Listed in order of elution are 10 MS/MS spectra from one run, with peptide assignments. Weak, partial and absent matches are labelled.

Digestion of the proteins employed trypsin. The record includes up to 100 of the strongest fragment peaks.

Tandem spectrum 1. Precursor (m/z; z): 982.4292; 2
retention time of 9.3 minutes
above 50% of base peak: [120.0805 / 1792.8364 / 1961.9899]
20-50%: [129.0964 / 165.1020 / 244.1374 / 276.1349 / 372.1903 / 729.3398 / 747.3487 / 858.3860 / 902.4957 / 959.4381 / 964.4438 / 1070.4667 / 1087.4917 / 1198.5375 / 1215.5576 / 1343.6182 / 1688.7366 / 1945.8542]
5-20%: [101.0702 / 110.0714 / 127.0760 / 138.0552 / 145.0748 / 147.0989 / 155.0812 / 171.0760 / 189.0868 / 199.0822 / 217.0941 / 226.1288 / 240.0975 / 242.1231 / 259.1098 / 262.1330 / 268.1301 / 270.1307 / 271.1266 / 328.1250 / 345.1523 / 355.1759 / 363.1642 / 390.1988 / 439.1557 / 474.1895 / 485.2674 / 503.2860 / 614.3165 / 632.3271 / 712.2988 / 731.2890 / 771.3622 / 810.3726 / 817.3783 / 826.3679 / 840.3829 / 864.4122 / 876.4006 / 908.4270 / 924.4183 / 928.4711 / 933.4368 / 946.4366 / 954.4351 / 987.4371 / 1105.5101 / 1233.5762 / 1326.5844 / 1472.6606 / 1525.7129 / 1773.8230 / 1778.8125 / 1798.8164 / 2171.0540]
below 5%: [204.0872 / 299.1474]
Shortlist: unassigned

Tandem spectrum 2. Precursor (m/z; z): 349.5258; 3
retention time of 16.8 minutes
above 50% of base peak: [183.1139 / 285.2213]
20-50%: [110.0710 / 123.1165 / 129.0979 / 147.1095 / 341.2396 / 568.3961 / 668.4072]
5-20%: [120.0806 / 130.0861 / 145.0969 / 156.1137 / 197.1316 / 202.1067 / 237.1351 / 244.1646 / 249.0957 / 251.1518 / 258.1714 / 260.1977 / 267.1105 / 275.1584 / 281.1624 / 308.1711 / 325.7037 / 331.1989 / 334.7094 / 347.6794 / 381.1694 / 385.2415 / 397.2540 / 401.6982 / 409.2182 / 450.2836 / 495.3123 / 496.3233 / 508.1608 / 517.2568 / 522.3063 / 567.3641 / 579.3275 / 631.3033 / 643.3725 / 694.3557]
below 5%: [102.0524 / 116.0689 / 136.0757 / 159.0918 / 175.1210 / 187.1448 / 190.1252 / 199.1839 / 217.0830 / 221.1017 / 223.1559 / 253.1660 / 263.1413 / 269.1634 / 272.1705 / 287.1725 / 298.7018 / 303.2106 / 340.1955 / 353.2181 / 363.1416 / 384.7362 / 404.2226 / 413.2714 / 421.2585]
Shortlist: no peptide assigned

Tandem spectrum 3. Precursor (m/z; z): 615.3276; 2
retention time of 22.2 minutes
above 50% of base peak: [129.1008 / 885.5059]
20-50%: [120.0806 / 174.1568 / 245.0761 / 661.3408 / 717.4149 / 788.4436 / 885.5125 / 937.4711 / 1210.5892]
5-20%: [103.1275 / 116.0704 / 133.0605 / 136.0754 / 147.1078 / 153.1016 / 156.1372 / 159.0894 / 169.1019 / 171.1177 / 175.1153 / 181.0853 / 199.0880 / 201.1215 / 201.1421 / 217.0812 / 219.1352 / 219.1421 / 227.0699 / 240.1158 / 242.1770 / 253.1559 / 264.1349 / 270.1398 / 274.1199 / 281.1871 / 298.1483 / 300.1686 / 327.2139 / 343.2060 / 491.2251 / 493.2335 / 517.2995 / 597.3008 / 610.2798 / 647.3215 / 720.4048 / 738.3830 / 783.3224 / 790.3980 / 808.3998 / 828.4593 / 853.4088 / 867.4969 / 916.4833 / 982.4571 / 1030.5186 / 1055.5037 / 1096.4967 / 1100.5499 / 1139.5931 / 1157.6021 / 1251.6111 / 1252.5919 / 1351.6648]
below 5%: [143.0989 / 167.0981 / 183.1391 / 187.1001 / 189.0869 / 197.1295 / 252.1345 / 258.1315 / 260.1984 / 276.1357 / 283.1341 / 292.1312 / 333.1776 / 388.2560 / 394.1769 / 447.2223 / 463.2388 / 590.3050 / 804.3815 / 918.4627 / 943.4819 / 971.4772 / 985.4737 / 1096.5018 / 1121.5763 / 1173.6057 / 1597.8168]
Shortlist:
1. EDVPATVEQLK with an M+1 precursor (high, 99%)
Molecular formula: C53H89N13O20
Cleavages seen: 6 of 10
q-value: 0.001
Residues the ladder does not order: E1-D2, P4-A5, T6-V7, L10-K11
Fragment matches: y1-H2O (129.1008), y8 (885.5059), b2 (245.0761), y6 (717.4149), b2-H2O (227.0699), y8-H2O (867.4969), y4 (517.2995), a2 (217.0812), y2 (260.1984), y3 (388.2560)

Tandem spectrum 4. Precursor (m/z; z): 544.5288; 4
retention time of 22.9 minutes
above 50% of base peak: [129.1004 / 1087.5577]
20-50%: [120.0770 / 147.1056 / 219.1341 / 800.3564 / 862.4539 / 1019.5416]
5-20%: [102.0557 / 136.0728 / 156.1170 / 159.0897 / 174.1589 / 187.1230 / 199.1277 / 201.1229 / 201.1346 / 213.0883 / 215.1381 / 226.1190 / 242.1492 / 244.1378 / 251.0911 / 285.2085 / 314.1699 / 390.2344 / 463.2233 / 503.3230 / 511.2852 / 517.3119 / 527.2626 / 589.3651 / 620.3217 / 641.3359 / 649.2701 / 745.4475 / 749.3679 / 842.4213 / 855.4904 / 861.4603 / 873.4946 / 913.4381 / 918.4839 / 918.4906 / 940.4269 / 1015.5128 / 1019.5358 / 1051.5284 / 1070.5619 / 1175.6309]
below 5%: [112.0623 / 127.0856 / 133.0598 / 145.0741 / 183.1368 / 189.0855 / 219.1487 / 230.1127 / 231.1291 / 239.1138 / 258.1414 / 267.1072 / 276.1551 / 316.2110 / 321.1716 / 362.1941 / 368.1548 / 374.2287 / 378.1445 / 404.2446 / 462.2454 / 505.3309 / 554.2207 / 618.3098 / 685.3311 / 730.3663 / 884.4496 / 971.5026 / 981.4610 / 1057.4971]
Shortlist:
1. VFTHEADLSGVTGDN(deam)KLGVSK (medium, 80%)
Fragment matches: b7 (800.3564), y10 (1019.5358), y9 (918.4906), immonium E (102.0557), y5 (503.3230), b8 (913.4381), y12 (1175.6309), y8 (861.4603), y4 (390.2344), b6 (685.3311), a2 (219.1487), b10 (1057.4971), y6^2 (316.2110)

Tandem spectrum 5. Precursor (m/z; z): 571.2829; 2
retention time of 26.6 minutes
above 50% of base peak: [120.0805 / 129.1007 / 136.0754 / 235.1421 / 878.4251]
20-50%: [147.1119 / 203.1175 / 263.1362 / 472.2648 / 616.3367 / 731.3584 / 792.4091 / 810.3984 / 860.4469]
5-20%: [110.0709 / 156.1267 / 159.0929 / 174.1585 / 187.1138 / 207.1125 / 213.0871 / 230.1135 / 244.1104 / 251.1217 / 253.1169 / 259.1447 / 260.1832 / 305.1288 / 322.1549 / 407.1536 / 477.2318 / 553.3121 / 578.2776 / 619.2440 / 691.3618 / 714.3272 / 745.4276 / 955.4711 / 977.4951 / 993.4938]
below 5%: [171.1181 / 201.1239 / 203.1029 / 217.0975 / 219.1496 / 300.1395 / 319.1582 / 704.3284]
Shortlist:
1. WYTLTGTDGK (fairly high, 90%)
Molecular formula: C52H76N12O17
Cleavages seen: 7 of 9
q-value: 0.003
Residues the ladder does not order: G6-T7, D8-G9
Fragment matches: immonium Y (136.0754), y1-H2O (129.1007), y8 (792.4091), y1 (147.1119), immonium W (159.0929), y6 (578.2776), a2 (322.1549), y5-H2O^2 (230.1135), y9 (955.4711), y7 (691.3618), y5 (477.2318), y3 (319.1582)

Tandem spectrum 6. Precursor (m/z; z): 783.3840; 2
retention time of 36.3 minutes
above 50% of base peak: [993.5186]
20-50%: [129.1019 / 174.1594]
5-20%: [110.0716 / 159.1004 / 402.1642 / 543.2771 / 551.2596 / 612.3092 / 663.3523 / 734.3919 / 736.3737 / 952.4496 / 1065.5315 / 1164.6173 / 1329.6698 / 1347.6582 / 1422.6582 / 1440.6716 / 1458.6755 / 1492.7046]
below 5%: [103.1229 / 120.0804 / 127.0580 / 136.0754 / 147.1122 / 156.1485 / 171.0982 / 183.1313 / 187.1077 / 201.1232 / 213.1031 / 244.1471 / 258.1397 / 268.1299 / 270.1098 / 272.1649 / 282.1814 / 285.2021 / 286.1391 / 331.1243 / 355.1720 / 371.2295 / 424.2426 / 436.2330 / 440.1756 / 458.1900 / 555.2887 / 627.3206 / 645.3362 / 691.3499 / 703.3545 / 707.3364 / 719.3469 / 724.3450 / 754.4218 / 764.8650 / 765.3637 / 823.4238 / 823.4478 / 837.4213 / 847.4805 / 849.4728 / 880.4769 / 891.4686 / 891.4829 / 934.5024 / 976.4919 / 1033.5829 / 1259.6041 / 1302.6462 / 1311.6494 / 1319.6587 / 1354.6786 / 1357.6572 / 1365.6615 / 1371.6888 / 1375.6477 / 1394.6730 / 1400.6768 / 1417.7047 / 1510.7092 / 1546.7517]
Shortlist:
1. TDNAVLDINSSNFR (fairly high, 90%)
Molecular formula: C65H104N20O25
Cleavages seen: 7 of 13
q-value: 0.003
Residues the ladder does not order: T1-N3, N9-S11, N12-R14
Fragment matches: y9 (1065.5315), y10 (1164.6173), y8 (952.4496), b4 (402.1642), y7 (837.4213), y6 (724.3450), y3 (436.2330), immonium F (120.0804), b3 (331.1243)

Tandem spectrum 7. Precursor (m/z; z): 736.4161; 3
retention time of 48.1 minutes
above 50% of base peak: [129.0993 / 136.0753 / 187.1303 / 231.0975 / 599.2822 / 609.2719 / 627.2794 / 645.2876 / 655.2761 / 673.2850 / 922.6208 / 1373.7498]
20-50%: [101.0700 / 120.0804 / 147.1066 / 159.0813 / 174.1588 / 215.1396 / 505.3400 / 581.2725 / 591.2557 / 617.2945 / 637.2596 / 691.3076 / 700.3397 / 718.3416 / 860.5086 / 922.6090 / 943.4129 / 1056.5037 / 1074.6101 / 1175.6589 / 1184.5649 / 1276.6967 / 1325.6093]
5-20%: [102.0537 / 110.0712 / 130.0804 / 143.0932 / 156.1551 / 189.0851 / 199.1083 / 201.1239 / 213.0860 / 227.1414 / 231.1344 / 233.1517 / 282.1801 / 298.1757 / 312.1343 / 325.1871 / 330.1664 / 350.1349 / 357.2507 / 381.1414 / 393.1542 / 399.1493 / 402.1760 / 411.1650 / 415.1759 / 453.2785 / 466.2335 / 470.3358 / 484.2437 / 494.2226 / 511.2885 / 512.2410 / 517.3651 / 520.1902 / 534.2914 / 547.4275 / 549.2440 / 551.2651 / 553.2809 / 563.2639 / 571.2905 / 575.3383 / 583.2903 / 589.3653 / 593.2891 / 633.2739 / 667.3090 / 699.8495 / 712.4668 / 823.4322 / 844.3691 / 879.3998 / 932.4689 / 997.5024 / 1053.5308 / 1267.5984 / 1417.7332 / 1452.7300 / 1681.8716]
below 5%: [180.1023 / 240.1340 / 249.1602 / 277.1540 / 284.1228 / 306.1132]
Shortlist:
1. DAYEIDHVIQVPINKPLLK with an M+2 precursor (medium, 75%)
Fragment matches: immonium Y (136.0753), y8 (922.6090), b8 (943.4129), b10 (1184.5649), b9 (1056.5037), immonium Q (101.0700), immonium H (110.0712), y4 (470.3358), y6 (712.4668), immonium E (102.0537), b3 (350.1349)

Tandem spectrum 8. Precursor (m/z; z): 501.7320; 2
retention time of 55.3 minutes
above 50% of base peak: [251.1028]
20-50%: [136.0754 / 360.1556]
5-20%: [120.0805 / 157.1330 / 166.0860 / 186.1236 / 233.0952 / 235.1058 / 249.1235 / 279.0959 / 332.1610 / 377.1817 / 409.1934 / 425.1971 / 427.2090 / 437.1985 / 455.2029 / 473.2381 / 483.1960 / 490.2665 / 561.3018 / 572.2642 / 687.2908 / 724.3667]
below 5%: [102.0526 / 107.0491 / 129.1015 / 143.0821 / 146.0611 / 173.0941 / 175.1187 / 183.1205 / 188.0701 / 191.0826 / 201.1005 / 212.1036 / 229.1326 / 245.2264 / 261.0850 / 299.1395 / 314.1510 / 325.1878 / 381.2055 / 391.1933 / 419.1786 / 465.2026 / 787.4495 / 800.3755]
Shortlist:
1. EALDFFCR with an M+2 precursor (fairly high, 85%)
Molecular formula: C45H65N11O13S
Cleavages seen: 5 of 7
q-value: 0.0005
Residues the ladder does not order: E1-A2, F6-C7
Fragment matches: immonium F (120.0805), y5 (687.2908), y4 (572.2642), y7-H2O^2 (427.2090), y3 (425.1971), y6 (800.3755), a2 (173.0941), y1 (175.1187)

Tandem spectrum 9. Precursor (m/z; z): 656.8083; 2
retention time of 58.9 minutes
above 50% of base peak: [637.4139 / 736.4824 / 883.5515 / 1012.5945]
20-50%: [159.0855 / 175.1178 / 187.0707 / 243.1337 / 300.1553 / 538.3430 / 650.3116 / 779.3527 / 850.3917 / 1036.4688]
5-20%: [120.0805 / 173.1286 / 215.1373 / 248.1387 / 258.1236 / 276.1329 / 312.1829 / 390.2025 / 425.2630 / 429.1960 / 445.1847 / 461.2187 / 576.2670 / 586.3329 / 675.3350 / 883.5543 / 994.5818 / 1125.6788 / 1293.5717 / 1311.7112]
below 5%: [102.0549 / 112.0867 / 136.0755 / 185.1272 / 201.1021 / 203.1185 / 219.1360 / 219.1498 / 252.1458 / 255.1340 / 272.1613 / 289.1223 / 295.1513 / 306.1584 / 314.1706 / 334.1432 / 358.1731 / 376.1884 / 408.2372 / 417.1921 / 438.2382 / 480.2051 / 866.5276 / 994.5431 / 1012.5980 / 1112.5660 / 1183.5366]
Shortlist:
1. QFWAEGICAMR with an M+1 precursor (fairly high, 90%)
Molecular formula: C58H86N16O15S2
Cleavages seen: 8 of 10
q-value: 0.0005
Residues the ladder does not order: G6-I7, C8-A9
Fragment matches: y9 (1036.4688), y8 (850.3917), internal EGI (300.1553), y6 (650.3116), y1 (175.1178), y7 (779.3527), a2 (248.1387), b2-H2O (258.1236), immonium F (120.0805), b3-NH3 (445.1847), y5-NH3 (576.2670), b2 (276.1329), y4 (480.2051), immonium E (102.0549), y10 (1183.5366), y2 (306.1584), immonium R-NH3 (112.0867)

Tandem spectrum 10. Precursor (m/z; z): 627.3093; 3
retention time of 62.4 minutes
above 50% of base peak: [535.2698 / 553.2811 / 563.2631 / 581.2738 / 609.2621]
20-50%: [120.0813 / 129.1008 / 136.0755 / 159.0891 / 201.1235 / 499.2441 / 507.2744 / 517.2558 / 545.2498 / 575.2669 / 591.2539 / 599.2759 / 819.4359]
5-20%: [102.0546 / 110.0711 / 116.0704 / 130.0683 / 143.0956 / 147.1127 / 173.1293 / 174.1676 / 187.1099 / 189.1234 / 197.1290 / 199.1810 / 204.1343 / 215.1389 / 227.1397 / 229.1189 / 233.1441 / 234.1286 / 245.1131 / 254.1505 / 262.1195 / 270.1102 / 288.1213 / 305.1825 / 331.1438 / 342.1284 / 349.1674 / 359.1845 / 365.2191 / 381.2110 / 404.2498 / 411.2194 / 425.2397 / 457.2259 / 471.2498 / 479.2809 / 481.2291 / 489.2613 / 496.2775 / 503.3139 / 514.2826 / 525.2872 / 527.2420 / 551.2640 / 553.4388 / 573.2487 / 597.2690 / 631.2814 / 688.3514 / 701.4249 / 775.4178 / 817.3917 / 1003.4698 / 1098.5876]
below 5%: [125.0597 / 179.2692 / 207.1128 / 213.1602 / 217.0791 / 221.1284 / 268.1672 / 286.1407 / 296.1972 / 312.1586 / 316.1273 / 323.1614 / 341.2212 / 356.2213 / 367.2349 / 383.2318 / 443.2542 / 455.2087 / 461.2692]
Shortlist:
1. ASEIQSFIWELPEDSK with an M+1 precursor (fairly high, 85%)
Molecular formula: C85H127N19O29
Cleavages seen: 7 of 15
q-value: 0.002
Residues the ladder does not order: A1-E3, I4-I8, P12-E13, D14-S15
Fragment matches: y5 (575.2669), immonium F (120.0813), y1-H2O (129.1008), immonium W (159.0891), immonium E (102.0546), y8 (1003.4698), y6 (688.3514), y7 (817.3917), y1 (147.1127), y3 (349.1674), b3 (288.1213), b3-H2O (270.1102)